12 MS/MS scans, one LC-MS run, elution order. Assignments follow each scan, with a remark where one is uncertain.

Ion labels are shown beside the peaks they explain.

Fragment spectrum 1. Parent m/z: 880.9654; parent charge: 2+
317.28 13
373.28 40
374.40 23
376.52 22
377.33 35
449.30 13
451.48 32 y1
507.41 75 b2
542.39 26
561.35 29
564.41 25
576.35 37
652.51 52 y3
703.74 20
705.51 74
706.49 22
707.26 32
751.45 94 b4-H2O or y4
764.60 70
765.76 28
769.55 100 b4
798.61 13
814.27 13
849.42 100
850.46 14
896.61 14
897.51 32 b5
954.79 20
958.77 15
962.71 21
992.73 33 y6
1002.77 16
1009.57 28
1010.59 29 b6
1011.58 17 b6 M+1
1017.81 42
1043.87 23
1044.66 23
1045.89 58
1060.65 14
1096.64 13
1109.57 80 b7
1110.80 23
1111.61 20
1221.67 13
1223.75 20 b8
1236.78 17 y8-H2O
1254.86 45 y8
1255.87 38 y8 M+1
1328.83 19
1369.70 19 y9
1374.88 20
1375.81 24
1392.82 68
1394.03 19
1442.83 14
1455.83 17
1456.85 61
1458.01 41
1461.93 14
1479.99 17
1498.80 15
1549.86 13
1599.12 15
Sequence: [+304.2054]-SDM[+15.9949]DQIVNSK[+304.2054]
Posterior probability: 0.99
PTMs: an iTRAQ 8-plex tag on the N-terminus, oxidation on M3 and an iTRAQ 8-plex tag on K10 | Elemental formula: C59[13C]14H125N19[15N]2O26S

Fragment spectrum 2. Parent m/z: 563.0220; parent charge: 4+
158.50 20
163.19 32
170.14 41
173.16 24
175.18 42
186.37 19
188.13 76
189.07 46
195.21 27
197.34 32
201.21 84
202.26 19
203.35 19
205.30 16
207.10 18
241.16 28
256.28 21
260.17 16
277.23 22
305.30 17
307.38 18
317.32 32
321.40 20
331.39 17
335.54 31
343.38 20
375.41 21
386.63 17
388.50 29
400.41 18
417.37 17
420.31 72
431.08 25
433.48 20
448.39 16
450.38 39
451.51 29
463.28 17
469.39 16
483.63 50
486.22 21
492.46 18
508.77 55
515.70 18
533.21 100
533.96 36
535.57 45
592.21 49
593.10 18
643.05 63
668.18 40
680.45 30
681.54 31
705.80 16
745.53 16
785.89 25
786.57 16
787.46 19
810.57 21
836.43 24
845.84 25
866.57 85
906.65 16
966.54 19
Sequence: no confident match

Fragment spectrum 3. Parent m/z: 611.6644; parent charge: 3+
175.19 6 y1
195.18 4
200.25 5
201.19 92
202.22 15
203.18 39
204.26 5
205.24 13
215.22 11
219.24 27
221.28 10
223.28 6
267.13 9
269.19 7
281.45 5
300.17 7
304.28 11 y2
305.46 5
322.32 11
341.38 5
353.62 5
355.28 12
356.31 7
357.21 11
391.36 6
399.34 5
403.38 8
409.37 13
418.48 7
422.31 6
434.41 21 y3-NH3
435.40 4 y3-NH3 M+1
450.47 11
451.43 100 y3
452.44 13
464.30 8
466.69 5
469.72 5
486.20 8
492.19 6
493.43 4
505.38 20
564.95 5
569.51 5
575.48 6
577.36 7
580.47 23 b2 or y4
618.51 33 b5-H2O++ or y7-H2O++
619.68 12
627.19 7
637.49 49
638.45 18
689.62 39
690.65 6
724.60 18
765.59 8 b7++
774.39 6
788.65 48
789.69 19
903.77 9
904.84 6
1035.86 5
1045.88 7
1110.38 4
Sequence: [+304.2054]-M[+15.9949]QIQK[+304.2054]EM[+15.9949]ER
Posterior probability: 0.45
Not ruled out: none of these [0.55]

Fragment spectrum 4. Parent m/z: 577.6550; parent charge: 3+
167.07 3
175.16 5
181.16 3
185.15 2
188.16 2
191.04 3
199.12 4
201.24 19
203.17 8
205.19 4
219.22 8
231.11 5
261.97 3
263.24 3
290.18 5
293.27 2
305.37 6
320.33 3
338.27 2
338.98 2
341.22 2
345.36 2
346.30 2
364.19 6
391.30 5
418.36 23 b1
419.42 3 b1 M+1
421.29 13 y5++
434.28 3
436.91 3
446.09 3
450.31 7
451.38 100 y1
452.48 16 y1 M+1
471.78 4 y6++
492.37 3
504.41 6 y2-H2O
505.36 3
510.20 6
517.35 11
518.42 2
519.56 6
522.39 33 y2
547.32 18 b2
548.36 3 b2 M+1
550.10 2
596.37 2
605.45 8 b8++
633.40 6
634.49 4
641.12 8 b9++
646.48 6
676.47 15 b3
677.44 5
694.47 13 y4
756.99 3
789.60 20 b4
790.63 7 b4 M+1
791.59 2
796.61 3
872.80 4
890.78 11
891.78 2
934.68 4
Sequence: [+304.2054]-LEEITM[+15.9949]DGAK[+304.2054]
Posterior probability: 0.99
PTMs: an iTRAQ 8-plex tag on the N-terminus, oxidation on M6 and an iTRAQ 8-plex tag on K10 | Elemental formula: C60[13C]14H127N17[15N]2O25S

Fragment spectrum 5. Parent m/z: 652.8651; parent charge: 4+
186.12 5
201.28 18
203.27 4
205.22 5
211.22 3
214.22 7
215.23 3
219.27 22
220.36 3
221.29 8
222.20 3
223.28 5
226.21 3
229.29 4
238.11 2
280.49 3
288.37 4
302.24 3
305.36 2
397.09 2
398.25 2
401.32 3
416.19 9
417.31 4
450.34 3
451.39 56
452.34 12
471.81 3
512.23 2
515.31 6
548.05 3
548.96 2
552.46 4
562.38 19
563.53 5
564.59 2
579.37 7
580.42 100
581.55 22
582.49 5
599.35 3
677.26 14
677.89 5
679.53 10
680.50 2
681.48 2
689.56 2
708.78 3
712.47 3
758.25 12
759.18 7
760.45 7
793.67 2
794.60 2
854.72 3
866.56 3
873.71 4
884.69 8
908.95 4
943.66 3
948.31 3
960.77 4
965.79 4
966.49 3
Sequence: unidentified

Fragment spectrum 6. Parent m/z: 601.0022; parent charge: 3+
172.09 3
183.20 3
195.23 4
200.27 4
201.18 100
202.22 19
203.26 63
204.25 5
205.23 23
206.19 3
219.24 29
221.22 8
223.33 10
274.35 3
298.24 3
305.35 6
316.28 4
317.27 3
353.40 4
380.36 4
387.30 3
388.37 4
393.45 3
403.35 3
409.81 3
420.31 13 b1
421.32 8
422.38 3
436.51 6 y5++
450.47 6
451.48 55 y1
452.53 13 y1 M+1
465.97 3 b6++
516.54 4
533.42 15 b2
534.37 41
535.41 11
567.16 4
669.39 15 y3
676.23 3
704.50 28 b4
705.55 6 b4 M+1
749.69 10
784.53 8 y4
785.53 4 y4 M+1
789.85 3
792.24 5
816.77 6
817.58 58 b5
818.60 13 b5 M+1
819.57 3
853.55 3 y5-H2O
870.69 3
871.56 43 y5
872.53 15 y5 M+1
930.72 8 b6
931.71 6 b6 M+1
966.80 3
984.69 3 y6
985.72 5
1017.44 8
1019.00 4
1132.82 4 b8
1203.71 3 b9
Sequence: [+304.2054]-DIGNIISDAM[+15.9949]K[+304.2054]
Posterior probability: 0.99
PTMs: an iTRAQ 8-plex tag on the N-terminus, oxidation on M10 and an iTRAQ 8-plex tag on K11 | Elemental formula: C63[13C]14H133N19[15N]2O25S

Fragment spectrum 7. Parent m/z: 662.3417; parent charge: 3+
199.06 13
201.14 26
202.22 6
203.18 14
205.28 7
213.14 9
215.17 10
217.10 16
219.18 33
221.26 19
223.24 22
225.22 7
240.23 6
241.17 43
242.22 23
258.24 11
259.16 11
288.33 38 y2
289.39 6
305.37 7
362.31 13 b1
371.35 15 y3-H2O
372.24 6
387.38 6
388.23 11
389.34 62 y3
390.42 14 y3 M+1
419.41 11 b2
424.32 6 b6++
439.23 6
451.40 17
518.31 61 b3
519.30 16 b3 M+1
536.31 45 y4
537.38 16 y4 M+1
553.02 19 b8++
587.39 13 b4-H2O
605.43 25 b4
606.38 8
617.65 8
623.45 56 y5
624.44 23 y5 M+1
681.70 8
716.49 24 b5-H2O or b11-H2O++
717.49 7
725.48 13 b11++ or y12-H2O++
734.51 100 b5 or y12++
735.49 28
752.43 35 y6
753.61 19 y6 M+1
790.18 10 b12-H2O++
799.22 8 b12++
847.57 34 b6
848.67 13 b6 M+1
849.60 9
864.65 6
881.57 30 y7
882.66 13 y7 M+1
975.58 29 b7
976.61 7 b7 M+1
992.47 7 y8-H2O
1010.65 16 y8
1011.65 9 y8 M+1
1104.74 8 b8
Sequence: [+304.2054]-GGVSELQEEESFTLR
Posterior probability: 0.99
PTMs: an iTRAQ 8-plex tag on the N-terminus | Elemental formula: C78[13C]7H137N22[15N]O31

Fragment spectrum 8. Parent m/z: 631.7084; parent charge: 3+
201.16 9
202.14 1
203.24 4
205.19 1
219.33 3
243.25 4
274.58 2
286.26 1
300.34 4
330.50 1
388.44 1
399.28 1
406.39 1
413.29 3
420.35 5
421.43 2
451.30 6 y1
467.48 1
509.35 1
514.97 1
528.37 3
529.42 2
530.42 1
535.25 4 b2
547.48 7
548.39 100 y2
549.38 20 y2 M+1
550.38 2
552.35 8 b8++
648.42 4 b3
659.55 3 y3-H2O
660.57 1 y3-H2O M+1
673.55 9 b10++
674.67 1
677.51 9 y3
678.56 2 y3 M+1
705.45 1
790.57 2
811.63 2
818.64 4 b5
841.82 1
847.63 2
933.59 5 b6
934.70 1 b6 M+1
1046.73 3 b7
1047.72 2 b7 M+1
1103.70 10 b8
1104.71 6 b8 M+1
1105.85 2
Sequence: [+304.2054]-TELGLDLGLEPK[+304.2054]
Posterior probability: 0.99
PTMs: an iTRAQ 8-plex tag on the N-terminus and an iTRAQ 8-plex tag on K12 | Elemental formula: C71[13C]14H145N19[15N]2O26

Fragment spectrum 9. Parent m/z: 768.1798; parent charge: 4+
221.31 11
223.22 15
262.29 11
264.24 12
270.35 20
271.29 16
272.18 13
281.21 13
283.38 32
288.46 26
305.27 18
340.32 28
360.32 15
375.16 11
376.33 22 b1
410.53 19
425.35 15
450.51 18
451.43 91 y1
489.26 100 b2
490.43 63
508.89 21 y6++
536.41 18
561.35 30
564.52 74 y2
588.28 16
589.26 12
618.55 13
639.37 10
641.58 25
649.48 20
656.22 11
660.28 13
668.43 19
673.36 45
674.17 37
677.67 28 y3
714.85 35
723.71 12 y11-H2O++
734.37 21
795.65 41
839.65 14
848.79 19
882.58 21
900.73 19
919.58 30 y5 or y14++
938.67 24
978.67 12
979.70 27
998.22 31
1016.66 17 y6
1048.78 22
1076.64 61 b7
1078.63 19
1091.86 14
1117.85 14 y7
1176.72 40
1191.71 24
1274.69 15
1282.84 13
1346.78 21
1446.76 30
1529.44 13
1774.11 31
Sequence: [+304.2054]-ALPDM[+15.9949]EVVGLNFSSATTPELLLK[+304.2054]
Posterior probability: 0.90
PTMs: an iTRAQ 8-plex tag on the N-terminus, oxidation on M5 and an iTRAQ 8-plex tag on K23 | Elemental formula: C124[13C]14H229N31[15N]2O42S

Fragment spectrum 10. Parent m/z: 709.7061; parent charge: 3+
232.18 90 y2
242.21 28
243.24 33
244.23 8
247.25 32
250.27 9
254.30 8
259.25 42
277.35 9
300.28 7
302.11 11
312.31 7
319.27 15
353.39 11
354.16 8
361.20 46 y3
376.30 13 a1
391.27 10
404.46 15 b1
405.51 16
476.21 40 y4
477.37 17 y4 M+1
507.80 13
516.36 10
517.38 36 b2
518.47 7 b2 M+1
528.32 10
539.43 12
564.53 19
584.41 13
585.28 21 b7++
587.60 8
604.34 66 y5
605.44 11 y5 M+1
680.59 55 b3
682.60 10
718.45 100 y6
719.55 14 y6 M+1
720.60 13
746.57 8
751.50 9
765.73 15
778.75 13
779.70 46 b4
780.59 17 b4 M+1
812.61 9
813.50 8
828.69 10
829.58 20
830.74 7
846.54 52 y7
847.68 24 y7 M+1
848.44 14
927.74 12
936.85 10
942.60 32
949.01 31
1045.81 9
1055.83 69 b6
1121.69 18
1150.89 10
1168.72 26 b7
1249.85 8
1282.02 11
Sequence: [+304.2054]-VLYVM[+15.9949]ELLQNQDEGR
Posterior probability: 0.99
PTMs: an iTRAQ 8-plex tag on the N-terminus and oxidation on M5 | Elemental formula: C85[13C]7H151N24[15N]O30S

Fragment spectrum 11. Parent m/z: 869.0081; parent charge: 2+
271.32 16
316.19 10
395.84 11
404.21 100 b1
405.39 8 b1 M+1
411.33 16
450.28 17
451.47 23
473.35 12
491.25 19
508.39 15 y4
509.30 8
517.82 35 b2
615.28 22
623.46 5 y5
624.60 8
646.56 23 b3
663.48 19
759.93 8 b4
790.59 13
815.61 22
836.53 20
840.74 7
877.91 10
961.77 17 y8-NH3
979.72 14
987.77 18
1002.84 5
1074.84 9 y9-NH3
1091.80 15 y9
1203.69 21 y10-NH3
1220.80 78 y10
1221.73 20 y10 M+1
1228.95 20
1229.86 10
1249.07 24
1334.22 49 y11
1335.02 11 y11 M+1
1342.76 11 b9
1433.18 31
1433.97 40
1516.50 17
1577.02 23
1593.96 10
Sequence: [+304.2054]-VLELEILDLYGR
Posterior probability: 0.99
PTMs: an iTRAQ 8-plex tag on the N-terminus | Elemental formula: C73[13C]7H133N18[15N]O23

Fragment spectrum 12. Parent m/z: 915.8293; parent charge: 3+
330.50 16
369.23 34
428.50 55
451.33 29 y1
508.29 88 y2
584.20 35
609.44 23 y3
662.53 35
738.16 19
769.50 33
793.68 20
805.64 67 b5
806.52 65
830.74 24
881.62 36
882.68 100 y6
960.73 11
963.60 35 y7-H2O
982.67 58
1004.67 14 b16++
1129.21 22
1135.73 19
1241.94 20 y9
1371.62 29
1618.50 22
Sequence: [+304.2054]-NSAVETVEQELLFVGSETGK[+304.2054]
Posterior probability: 0.90
PTMs: an iTRAQ 8-plex tag on the N-terminus and an iTRAQ 8-plex tag on K20 | Elemental formula: C106[13C]14H197N29[15N]2O41

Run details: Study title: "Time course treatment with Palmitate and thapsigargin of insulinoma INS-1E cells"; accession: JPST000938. The specimen is from Rattus rattus. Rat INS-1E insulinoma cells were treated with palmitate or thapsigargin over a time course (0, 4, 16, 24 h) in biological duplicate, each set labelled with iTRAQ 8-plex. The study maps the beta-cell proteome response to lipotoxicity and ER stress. Proteins digested, iTRAQ 8-plex labelled, pooled, fractionated by liquid chromatography (fractions each run separately), analysed by LC-MS/MS on LTQ Orbitrap Velos. Enzyme: trypsin. Spectra were acquired by CID fragmentation; the instrument was LTQ Orbitrap Velos. Fragment tolerance: 0.5 m/z.